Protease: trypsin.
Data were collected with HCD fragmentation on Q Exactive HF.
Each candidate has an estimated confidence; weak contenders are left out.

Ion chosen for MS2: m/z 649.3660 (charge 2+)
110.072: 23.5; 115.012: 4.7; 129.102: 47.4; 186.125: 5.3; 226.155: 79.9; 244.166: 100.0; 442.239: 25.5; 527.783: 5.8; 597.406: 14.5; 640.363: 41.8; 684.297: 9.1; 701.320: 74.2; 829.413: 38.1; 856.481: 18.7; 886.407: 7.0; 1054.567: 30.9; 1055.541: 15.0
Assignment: RVADGSDKPKPK
Certainty: 90%
Runners-up: n/a
Modifications: none
Monoisotopic mass: 1296.7150 Da
Explained intensity: 90%
Backbone bonds with an ion: 4 of 11
Neutral mass: 1296.717 Da
Order not fixed by the main ion series: R1-D4, G5-D7, P9-K10, P11-K12
Peak labels: y1-H2O 129.102, y2-H2O 226.155, y2 244.166, b4 442.239, b10++ 527.783, y5 597.406, precursor-H2O++ 640.363, b7-NH3 684.297, b7 701.320, b8 829.413, y8 856.481, b10 1054.567